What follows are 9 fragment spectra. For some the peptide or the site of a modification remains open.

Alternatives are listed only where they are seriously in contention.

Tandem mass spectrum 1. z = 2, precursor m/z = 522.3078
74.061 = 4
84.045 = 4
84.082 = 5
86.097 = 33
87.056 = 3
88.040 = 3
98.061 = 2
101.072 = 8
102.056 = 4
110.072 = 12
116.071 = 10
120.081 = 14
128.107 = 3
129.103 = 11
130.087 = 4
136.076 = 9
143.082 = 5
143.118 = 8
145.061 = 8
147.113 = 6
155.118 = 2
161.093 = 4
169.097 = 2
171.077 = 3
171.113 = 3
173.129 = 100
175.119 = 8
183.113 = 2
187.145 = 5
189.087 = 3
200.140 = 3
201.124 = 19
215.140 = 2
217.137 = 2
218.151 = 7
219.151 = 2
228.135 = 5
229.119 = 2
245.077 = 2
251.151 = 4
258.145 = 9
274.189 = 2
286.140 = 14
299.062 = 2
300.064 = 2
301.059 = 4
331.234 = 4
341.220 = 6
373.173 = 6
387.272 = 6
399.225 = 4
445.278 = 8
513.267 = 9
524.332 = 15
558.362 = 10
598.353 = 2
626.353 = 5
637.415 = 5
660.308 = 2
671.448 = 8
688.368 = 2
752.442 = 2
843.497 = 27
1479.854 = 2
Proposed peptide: TVD(cam)LLNIAK (75%)
Labelled peaks:
- a2, 173.129
- immonium L/I, 86.097
- y7, 843.497
- b2, 201.124
- int(D(cam)L), 286.140
- y1-18, 129.103
- y5, 558.362
- int(D(cam)L-28), 258.145
- int(D(cam)LLN), 513.267
- y6, 671.448
- y4, 445.278
- y2, 218.151
- y1, 147.113
- b3, 373.173
- int(LLN), 341.220
- int(LN), 228.135
- immonium K-17, 84.082
- int(D(cam)LL), 399.225
- a1, 74.061
- y3, 331.234
- y1-17, 130.087
- immonium N, 87.056
- y2-18, 200.140
- b2-18, 183.113

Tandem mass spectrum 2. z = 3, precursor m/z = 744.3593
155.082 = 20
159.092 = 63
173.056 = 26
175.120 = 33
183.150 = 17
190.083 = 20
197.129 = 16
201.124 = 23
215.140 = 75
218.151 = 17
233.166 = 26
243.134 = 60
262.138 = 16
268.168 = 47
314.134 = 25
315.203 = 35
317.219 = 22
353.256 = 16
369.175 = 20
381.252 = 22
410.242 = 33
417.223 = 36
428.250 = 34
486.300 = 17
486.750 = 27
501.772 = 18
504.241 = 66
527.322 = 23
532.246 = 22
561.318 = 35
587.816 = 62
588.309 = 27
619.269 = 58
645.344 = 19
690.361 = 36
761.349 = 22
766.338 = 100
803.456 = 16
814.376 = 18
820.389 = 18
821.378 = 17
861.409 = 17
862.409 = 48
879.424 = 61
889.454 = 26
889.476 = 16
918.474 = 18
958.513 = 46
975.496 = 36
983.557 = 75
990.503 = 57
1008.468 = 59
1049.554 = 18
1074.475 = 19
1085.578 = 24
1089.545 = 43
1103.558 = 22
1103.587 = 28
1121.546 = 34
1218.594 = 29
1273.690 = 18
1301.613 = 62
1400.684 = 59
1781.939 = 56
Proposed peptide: MDEALLHSETGAGDLESIWR selected as M+1 (90%)
Chemical formula: C95H148N26O34S
Calculated mass: 2229.0372 Da
Organism: Sordaria macrospora
Labelled peaks:
- immonium W, 159.092
- y5, 690.361
- y8, 975.496
- y4, 561.318
- y1, 175.120
- y10, 1103.558
- y7, 918.474

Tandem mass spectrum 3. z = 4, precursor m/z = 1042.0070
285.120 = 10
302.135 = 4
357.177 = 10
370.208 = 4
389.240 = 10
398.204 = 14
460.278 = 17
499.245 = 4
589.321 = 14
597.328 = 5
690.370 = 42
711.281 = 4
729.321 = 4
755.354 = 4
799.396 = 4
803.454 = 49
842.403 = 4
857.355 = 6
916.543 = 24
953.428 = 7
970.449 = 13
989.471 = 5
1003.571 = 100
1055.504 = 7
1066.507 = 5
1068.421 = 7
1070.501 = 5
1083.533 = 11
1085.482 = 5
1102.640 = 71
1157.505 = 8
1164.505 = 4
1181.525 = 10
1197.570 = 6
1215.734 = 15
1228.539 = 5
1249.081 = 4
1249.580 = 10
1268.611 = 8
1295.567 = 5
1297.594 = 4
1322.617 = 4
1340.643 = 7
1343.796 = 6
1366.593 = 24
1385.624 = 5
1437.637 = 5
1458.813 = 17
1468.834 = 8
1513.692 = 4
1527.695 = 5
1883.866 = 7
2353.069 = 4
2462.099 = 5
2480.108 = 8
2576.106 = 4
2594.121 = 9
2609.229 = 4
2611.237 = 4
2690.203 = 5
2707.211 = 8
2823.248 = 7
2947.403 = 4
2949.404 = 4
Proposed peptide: S(ph)QSLTNDELLNAAGEELKNQDENIDQLVSILTEALEK (70%) / SQS(ph)LTNDELLNAAGEELKNQDENIDQLVSILTEALEK (25%)
Too few site-determining ions to place the modification firmly.
Organism: Sordaria macrospora
Labelled peaks for the first candidate:
- y9, 1003.571
- y10, 1102.640
- y7, 803.454
- y6, 690.370
- b12, 1366.593
- y8, 916.543
- y13, 1458.813
- y4, 460.278
- y11, 1215.734
- y5, 589.321
- b4-98, 398.204
- b9-98, 970.449
- b10-98, 1083.533
- b10, 1181.525
- y3, 389.240
- b3-98, 285.120
- int(ENI), 357.177
- b23, 2594.121
- b12-98, 1268.611
- b24, 2707.211
- b22, 2480.108
- b9, 1068.421
- b8-98, 857.355
- y12, 1343.796
- b11-98, 1197.570
- b22-18, 2462.099
- b24-17, 2690.203
- b11, 1295.567
- b13, 1437.637
- b23-18, 2576.106
- int(TEA), 302.135
- b10-17, 1164.505
- b5-98, 499.245
- b6, 711.281
- int(LNAA), 370.208
- b24-98, 2609.229

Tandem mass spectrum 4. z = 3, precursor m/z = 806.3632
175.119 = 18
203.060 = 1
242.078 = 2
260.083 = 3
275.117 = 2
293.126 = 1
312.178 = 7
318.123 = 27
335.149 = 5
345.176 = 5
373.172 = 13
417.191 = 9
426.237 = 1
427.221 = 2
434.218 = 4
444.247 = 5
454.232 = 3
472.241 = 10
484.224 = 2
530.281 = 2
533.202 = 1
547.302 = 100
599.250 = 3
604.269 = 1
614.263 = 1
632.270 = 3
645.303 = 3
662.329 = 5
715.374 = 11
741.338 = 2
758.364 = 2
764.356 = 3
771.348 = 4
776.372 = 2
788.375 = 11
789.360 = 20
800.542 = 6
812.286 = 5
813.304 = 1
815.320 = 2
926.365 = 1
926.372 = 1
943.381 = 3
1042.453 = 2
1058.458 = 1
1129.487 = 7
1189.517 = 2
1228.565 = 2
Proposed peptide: YITGHDAEGNAVFVQTDN(deam)GDHR (90%)
Chemical formula: C102H149N31O38
Calculated mass: 2416.0680 Da
Labelled peaks:
- y1, 175.119
- b11, 1129.487
- y2, 312.178
- b6-18^2, 335.149
- y8, 943.381
- y5, 599.250
- y4, 484.224
- y7, 815.320
- b12, 1228.565
- y10, 1189.517
- y9, 1042.453
- b10, 1058.458
- y8-17, 926.365

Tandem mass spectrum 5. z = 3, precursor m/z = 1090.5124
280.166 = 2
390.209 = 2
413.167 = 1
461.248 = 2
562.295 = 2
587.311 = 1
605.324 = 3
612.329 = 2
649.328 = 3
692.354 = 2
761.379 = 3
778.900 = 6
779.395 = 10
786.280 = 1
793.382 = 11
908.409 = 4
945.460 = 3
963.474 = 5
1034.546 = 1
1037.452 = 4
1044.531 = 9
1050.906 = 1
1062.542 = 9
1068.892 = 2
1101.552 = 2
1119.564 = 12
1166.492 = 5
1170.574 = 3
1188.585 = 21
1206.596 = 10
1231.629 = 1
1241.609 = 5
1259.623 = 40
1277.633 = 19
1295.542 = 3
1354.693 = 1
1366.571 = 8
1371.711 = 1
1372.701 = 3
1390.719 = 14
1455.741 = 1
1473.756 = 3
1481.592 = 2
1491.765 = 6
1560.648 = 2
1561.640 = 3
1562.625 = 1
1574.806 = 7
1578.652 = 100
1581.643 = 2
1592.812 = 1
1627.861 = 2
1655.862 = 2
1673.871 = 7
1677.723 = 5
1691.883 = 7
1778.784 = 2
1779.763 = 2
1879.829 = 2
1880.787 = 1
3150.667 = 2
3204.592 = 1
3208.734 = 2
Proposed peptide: HIK(bio)SSPSVGSALTTVPDAEEEDGSSTANTR (90%)
Chemical formula: C134H217N39O54S
Calculated mass: 3268.5154 Da
Labelled peaks:
- y15, 1578.652
- b11-18, 1259.623
- b10-18, 1188.585
- b11, 1277.633
- b12, 1390.719
- b9, 1119.564
- y8, 793.382
- b5, 779.395
- b10, 1206.596
- b8, 1062.542
- b8-18, 1044.531
- y13, 1366.571
- b15, 1691.883
- b14-18, 1574.806
- b15-18, 1673.871
- b13, 1491.765
- b7, 963.474
- y11, 1166.492
- y16, 1677.723
- y9, 908.409
- y10, 1037.452
- b12-18, 1372.701
- b5-18, 761.379
- b7-18, 945.460
- b3, 605.324
- b13-18, 1473.756
- y12, 1295.542
- y6, 649.328
- y15-17, 1561.640
- b9-18, 1101.552
- b4, 692.354
- y15-18, 1560.648
- y14, 1481.592
- y17, 1778.784
- y5, 562.295
- y3, 390.209
- y18, 1879.829
- y4, 461.248
- int(PDAE), 413.167
- a8, 1034.546
- b14, 1592.812
- b3-18, 587.311

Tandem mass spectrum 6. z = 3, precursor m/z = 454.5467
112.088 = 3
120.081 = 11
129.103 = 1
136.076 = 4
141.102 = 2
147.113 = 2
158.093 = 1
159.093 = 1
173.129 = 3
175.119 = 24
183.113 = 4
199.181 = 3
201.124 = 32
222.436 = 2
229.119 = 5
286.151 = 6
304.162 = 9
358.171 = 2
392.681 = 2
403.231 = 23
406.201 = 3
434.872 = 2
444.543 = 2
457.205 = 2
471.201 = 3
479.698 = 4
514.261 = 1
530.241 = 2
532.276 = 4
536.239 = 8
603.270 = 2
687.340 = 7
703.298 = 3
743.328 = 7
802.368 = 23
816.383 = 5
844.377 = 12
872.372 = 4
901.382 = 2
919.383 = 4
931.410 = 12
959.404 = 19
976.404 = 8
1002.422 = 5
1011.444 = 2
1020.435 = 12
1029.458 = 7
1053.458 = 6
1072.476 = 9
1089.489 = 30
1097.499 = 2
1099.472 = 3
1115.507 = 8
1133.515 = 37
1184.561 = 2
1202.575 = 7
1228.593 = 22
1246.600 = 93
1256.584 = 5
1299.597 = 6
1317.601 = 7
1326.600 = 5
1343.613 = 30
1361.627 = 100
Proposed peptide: DLLTSYVEVER + a calcium ion in place of two protons (+37.947 Da) (site open) (90%)
Organism: Sordaria macrospora
Labelled peaks:
- precursor, 1361.627
- y10, 1246.600
- y9, 1133.515
- a2, 201.124
- y1, 175.119
- y3, 403.231
- y10-18, 1228.593
- b8, 959.404
- a8, 931.410
- y8, 1020.435
- y2, 304.162
- y9-18, 1115.507
- y2-18, 286.151
- y8-18, 1002.422
- b2, 229.119
- y7, 919.383
- immonium Y, 136.076
- immonium R-17, 112.088
- y7-18, 901.382
- y1-17, 158.093

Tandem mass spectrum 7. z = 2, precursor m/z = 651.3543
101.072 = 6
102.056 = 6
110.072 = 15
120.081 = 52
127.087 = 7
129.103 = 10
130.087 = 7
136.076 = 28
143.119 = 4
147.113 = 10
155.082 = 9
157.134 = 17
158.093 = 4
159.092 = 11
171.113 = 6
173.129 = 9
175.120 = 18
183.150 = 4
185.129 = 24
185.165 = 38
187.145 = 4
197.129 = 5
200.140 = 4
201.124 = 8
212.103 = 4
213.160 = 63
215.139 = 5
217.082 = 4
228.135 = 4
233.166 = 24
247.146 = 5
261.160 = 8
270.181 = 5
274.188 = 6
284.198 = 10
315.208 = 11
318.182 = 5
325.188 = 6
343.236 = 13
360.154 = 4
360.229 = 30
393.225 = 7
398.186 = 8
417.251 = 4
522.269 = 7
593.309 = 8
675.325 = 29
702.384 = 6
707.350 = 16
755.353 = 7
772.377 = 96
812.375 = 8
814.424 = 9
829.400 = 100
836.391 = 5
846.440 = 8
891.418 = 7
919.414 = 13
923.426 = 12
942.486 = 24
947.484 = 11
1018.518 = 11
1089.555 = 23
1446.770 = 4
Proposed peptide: IVFIGPPGSAM(cam)R (70%)
Labelled peaks:
- y8, 829.400
- y7, 772.377
- b2, 213.160
- immonium F, 120.081
- a2, 185.165
- b3, 360.229
- y6, 675.325
- y9, 942.486
- int(FI-28), 233.166
- y10, 1089.555
- y1, 175.120
- int(GP), 155.082
- y8-17, 812.375
- int(FI), 261.160
- int(GP-28), 127.087
- y7-17, 755.353
- int(IG), 171.113
- int(VF), 247.146
- int(FIG), 318.182
- int(VFIG), 417.251
- int(IG-28), 143.119
- y1-17, 158.093

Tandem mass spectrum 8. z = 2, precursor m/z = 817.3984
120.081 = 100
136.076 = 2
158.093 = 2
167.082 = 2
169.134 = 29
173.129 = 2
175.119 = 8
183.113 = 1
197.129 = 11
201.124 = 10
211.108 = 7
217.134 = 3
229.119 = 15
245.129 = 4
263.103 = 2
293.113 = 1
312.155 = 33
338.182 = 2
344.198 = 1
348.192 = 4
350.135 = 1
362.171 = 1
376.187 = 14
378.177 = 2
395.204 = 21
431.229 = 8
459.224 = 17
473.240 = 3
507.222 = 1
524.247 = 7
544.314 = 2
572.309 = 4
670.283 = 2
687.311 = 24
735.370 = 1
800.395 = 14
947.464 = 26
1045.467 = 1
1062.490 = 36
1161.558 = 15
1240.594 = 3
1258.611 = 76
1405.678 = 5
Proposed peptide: (fo)-TVFPVDFIYEGYR (80%) / T(fo)VFPVDFIYEGYR (10%)
Too few site-determining ions to place the modification firmly.
Organism: Sordaria macrospora
Labelled peaks for the first candidate:
- immonium F, 120.081
- y10, 1258.611
- y8, 1062.490
- int(PVD), 312.155
- int(PV-28), 169.134
- y7, 947.464
- y5, 687.311
- y3, 395.204
- int(FPVD), 459.224
- b2, 229.119
- y9, 1161.558
- y6, 800.395
- b3, 376.187
- int(PV), 197.129
- a2, 201.124
- y1, 175.119
- y4, 524.247
- b2-18, 211.108
- y11, 1405.678
- b5, 572.309
- a3, 348.192
- int(FP), 245.129
- b4, 473.240
- int(FP-28), 217.134
- y10-18, 1240.594
- a5, 544.314
- y2, 338.182
- y3-17, 378.177
- y5-17, 670.283
- int(DF), 263.103
- immonium Y, 136.076
- y1-17, 158.093
- y4-17, 507.222
- int(VDF), 362.171
- int(VFP), 344.198
- int(PVDFIY), 735.370
- int(YE), 293.113
- int(YEG), 350.135
- y8-17, 1045.467

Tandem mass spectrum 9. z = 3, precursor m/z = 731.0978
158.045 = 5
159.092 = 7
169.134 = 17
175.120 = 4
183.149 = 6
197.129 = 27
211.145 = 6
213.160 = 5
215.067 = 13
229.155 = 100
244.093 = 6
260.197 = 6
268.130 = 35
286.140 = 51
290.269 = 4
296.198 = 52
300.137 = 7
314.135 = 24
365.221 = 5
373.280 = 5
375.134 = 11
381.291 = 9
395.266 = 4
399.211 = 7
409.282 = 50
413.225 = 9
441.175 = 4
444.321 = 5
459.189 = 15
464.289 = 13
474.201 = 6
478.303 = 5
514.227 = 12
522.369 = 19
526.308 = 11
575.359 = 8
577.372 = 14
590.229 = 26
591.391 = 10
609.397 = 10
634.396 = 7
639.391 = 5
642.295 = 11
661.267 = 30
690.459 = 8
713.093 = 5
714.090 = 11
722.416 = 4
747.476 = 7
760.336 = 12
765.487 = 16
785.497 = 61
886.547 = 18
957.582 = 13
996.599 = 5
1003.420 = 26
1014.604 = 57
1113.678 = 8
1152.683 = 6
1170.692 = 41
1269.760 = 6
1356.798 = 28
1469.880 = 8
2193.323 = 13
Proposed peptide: (fo)-EGVPVVLISVGVGATPLMAILK (85%)
Chemical formula: C101H175N23O28S
Calculated mass: 2190.2698 Da
Organism: Sordaria macrospora
Labelled peaks:
- y7, 785.497
- y10, 1014.604
- int(VPV), 296.198
- a3, 286.140
- int(PVVL), 409.282
- y12, 1170.692
- y14, 1356.798
- b3, 314.135
- int(PVVLI), 522.369
- y8, 886.547
- b2, 215.067
- y9, 957.582
- int(PLMAI), 526.308
- int(PVVLIS), 609.397
- int(PLMA), 413.225
- y11, 1113.678
- y15, 1469.880
- y5, 575.359
- y13, 1269.760
- y12-18, 1152.683
- y2, 260.197
- int(PLMAIL), 639.391
- y4, 444.321
- y10-18, 996.599
- b1, 158.045
- y3, 373.280
- int(VPVV), 395.266
- b7, 722.416

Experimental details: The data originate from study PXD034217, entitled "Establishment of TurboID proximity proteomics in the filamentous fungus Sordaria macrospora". The analysed material came from Sordaria macrospora. The study establishes TurboID-based proximity labeling (BioID) in the filamentous fungus Sordaria macrospora, using the STRIPAK complex interactor SCI1 as bait. Four biological replicates of a deletion strain complemented with SCI1-TurboID and four of a control strain expressing free TurboID were biotin-boosted, and biotinylated proteins were affinity-enriched and quantified label-free. Protease: trypsin. The instrument was Q Exactive HF. The software merged each recognised isotope cluster into one peak at charge 1.